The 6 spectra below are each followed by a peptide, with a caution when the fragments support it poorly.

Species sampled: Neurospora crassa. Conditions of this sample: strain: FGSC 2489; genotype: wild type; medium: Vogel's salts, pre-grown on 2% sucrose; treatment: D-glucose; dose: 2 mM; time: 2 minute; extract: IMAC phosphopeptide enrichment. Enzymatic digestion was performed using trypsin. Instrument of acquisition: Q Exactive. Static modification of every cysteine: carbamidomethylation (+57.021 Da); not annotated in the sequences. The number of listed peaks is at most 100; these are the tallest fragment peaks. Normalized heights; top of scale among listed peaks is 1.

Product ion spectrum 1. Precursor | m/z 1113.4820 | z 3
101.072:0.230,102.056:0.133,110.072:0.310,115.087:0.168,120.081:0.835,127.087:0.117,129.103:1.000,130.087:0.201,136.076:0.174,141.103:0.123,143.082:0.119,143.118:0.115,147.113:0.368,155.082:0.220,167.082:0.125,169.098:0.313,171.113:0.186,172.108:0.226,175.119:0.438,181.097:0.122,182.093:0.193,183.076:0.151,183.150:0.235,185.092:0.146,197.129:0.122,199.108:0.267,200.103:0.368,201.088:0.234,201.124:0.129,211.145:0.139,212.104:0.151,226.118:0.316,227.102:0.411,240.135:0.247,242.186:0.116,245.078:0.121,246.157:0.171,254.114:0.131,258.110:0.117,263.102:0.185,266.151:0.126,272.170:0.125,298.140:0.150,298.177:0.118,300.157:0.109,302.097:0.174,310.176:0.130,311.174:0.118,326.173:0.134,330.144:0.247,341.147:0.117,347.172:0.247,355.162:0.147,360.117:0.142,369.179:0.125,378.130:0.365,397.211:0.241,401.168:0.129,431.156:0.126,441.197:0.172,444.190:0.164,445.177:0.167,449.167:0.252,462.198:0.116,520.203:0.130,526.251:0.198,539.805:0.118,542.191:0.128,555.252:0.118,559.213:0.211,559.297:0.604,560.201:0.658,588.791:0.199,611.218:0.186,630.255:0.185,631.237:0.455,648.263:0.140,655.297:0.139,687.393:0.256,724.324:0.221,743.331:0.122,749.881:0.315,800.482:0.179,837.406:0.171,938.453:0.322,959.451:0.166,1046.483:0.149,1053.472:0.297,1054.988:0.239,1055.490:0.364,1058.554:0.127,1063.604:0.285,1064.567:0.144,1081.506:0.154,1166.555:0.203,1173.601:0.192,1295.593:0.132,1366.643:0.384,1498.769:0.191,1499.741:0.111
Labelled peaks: 175.119 is y(1); 559.297 is y(5); 687.393 is y(6); 800.482 is y(7); 1058.554 is y(9); 1173.601 is y(10); 1498.769 is y(13); 749.881 is y(13)++; 242.186 is b(2); 1054.988 is y(19)-H3PO4++; 101.072 is Q immonium; 102.056 is E immonium; 1055.490 is y(19)-H3PO4++ iso1
Sequence: LKDESDWEEPES(+79.97)EGEPEVDEELKGAQQR (confidence 70%) or LKDES(+79.97)DWEEPESEGEPEVDEELKGAQQR (confidence 15%)
The site of the modification is ambiguous.

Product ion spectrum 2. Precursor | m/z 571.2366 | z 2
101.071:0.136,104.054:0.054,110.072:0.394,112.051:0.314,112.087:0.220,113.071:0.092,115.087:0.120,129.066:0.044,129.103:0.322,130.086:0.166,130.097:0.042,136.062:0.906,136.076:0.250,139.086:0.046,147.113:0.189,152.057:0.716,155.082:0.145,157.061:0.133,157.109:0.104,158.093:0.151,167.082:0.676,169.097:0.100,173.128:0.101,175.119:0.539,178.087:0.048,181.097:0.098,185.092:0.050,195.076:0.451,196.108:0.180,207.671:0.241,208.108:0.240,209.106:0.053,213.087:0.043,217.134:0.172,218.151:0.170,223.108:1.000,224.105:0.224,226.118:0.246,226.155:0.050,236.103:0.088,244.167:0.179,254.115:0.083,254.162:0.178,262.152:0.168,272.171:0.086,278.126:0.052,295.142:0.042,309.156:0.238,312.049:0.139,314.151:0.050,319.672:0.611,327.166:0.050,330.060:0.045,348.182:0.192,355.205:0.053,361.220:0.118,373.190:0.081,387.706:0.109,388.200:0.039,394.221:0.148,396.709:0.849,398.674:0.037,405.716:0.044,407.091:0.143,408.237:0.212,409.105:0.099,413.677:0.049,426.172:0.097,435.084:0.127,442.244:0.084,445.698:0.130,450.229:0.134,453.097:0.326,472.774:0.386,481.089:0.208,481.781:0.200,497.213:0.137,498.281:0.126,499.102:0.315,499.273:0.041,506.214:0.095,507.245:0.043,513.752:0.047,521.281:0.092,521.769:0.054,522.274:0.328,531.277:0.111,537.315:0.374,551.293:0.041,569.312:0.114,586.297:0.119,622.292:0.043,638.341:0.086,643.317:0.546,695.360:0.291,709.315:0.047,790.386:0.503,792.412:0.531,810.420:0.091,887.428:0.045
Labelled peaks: 147.113 is y(1); 218.151 is y(2); 355.205 is y(3); 442.244 is y(4); 586.297 is y(6); 643.317 is y(7); 790.386 is y(8); 887.428 is y(9); 129.103 is y(1)-H2O; 130.086 is y(1)-NH3; 157.061 is b(2)-H3PO4; 254.115 is b(3)-H3PO4; 413.677 is b(9)-H3PO4++; 110.072 is H immonium
Sequence: SS(+79.97)PFGGSSHAK (confidence 65%) or S(+79.97)SPFGGSSHAK (confidence 25%)
The site of the modification is ambiguous.

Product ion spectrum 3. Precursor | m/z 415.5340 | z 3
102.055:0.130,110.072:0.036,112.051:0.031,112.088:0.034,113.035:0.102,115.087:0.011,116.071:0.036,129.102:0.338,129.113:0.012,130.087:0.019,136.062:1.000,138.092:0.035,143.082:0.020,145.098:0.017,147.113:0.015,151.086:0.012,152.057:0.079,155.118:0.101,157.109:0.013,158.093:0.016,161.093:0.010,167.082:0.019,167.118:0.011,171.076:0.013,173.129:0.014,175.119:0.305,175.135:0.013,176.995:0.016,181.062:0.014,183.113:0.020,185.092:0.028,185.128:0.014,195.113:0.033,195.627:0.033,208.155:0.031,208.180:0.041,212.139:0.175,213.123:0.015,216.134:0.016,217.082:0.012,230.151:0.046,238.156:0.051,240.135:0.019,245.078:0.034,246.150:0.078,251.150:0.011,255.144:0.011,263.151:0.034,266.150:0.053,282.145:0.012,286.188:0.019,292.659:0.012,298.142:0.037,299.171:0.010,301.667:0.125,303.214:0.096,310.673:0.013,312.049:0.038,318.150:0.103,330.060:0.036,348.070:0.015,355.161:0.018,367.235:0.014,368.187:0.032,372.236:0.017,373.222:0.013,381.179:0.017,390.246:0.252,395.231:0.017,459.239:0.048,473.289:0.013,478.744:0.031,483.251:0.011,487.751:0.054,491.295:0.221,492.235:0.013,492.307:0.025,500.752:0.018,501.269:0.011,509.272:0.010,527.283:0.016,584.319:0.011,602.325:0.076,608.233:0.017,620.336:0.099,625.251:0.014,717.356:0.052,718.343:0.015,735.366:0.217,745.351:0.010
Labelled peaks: 175.119 is y(1); 303.214 is y(2); 390.246 is y(3); 195.627 is y(3)++; 491.295 is y(4); 246.150 is y(4)++; 620.336 is y(5); 310.673 is y(5)++; 735.366 is y(6); 368.187 is y(6)++; 230.151 is b(2); 625.251 is b(5); 157.109 is y(1)-H2O; 158.093 is y(1)-NH3; 286.188 is y(2)-NH3; 372.236 is y(3)-H2O; 373.222 is y(3)-NH3; 473.289 is y(4)-H2O; 602.325 is y(5)-H2O; 301.667 is y(5)-H2O++; 717.356 is y(6)-H2O; 718.343 is y(6)-NH3; 459.239 is y(8)-H3PO4++; 212.139 is b(2)-H2O; 213.123 is b(2)-NH3; 299.171 is b(3)-H3PO4; 527.283 is b(5)-H3PO4; 608.233 is b(5)-NH3; 102.055 is E immonium; 112.088 is R-NH3 immonium; 129.113 is R immonium
Sequence: KTS(+79.97)IDETSKR (confidence 98%)

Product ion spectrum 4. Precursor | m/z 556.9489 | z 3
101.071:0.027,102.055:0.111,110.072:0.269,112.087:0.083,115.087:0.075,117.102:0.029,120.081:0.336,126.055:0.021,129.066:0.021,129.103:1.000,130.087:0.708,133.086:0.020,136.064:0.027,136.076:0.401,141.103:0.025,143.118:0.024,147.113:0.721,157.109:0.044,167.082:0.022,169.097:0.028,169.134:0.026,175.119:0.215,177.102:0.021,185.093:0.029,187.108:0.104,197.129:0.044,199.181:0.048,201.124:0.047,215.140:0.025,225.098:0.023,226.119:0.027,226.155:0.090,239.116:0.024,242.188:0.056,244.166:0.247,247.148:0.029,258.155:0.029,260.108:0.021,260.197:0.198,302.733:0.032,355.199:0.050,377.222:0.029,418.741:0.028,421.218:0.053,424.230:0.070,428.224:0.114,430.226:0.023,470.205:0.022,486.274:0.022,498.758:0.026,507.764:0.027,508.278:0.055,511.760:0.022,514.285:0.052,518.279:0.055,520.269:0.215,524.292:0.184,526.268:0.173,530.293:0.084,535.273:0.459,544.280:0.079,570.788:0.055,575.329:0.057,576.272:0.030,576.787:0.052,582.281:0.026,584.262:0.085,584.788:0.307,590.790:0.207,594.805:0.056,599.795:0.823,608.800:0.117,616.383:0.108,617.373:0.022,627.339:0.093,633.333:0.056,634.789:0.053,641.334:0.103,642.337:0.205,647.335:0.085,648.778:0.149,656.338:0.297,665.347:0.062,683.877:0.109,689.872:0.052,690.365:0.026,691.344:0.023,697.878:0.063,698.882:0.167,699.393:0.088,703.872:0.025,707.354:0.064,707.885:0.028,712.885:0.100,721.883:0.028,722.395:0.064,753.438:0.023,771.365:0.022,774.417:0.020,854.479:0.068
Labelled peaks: 147.113 is y(1); 260.197 is y(2); 258.155 is b(2); 470.205 is b(7)++; 584.262 is b(9)++; 648.778 is b(10)++; 129.103 is y(1)-H2O; 130.087 is y(1)-NH3; 242.188 is y(2)-H2O; 707.885 is y(12)-H3PO4++; 428.224 is b(4)-H3PO4; 421.218 is b(7)-H3PO4++; 535.273 is b(9)-H3PO4++; 599.795 is b(10)-H3PO4++; 656.338 is b(11)-H3PO4++; 712.885 is b(12)-H3PO4++; 524.292 is prec-H3PO4+++; 101.071 is Q immonium; 102.055 is E immonium; 112.087 is R-NH3 immonium
Sequence: RTS(+79.97)TQERLDEILK (confidence 60%) or RTST(+79.97)QERLDEILK (confidence 30%)
The site of the modification is ambiguous.

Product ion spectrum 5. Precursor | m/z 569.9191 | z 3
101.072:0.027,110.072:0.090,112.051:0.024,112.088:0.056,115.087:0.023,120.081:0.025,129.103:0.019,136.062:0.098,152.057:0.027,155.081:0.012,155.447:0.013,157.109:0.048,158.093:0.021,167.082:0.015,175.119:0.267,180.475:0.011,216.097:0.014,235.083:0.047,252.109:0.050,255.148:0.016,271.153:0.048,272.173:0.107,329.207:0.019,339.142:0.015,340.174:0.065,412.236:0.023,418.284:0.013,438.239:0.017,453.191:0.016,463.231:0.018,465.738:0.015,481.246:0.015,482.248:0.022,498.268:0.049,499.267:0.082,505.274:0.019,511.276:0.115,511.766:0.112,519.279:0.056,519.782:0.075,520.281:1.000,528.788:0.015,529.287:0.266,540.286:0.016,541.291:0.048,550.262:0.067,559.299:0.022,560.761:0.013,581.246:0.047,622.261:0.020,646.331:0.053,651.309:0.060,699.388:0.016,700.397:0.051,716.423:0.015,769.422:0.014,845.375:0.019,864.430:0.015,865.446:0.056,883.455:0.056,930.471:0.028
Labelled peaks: 175.119 is y(1); 463.231 is y(4); 550.262 is y(5); 651.309 is y(6); 252.109 is b(2); 339.142 is b(3); 453.191 is b(4); 581.246 is b(5); 157.109 is y(1)-H2O; 158.093 is y(1)-NH3; 930.471 is y(9)-H3PO4; 465.738 is y(9)-H3PO4++; 235.083 is b(2)-NH3; 101.072 is Q immonium; 110.072 is H immonium; 112.088 is R-NH3 immonium
Sequence: NHSNQVLS(+79.97)PTSSNSR (confidence 99%)

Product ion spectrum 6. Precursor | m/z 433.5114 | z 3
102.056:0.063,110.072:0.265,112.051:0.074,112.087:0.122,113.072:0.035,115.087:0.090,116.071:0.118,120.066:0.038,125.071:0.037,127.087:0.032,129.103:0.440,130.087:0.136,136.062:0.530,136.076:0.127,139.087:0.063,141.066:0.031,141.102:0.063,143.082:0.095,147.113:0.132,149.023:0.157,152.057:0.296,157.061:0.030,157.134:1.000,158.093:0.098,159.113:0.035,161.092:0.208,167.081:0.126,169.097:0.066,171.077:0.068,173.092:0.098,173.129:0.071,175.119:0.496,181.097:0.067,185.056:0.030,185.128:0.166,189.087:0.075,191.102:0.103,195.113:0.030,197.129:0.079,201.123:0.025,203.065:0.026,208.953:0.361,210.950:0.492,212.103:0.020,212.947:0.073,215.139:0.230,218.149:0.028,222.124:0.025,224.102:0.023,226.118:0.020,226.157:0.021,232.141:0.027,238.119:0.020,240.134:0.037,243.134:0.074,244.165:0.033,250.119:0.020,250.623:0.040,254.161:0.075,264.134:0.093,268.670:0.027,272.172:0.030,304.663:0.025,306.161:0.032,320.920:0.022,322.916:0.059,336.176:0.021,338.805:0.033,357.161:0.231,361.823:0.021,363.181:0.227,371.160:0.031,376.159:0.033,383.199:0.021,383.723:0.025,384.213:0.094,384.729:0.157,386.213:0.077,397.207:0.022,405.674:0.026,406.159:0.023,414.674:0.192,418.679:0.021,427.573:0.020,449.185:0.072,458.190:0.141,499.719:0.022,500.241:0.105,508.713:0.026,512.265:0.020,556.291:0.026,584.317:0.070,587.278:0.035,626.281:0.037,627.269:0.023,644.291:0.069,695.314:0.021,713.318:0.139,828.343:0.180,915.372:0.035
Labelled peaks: 175.119 is y(1); 306.161 is y(2); 363.181 is y(3); 500.241 is y(4); 250.623 is y(4)++; 587.278 is y(5); 644.291 is y(6); 185.128 is b(2); 158.093 is y(1)-NH3; 626.281 is y(6)-H2O; 627.269 is y(6)-NH3; 713.318 is y(7)-H3PO4; 357.161 is y(7)-H3PO4++; 828.343 is y(8)-H3PO4; 414.674 is y(8)-H3PO4++; 915.372 is y(9)-H3PO4; 458.190 is y(9)-H3PO4++; 508.713 is y(10)-H3PO4++; 157.134 is a(2); 110.072 is H immonium; 112.087 is R-NH3 immonium
Sequence: AITSDS(+79.97)GSHGMR (confidence 99%)